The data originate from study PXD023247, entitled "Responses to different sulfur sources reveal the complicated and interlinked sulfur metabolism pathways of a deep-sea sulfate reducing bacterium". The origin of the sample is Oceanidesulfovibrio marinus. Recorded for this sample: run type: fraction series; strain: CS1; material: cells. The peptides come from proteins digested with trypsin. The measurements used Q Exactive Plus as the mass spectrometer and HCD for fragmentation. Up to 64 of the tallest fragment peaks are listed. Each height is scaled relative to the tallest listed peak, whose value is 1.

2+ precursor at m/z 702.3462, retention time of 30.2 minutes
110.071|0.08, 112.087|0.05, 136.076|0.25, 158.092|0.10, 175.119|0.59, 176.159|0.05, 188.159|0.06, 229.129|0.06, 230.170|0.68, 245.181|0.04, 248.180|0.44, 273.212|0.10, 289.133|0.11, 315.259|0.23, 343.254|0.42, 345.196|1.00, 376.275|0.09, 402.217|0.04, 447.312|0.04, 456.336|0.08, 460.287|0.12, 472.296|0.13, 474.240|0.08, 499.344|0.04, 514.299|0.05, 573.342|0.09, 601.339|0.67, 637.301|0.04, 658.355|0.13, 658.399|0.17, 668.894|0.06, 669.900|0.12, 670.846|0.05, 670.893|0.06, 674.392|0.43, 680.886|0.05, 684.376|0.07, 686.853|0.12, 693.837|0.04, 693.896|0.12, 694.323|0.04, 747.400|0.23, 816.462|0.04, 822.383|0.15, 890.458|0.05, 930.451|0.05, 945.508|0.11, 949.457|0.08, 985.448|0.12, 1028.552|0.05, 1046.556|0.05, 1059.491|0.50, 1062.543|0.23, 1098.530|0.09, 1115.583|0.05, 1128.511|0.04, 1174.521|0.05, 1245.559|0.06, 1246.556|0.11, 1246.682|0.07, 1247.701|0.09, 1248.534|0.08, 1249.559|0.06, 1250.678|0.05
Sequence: [TMT6plex]-N[Deamidated]EYGQYLMR, almost certain, 99%
Mass error: +1.7 ppm
Matched intensity: 41%
Species: Oceanidesulfovibrio marinus
Order not shown by the fragments: none
Ions assigned:
ion	m/z
Imm-R-NH3	112.087
Imm-Y	136.076
y1-NH3	158.092
y1	175.119
tag ion	230.170
y2-NH3	289.133
b1	345.196
y3-NH3	402.217
b2	474.240
b3	637.301
prec-NH3 2+	693.837
b4	694.323
b5	822.383
y7	930.451
b6	985.448
y8	1059.491
b7	1098.530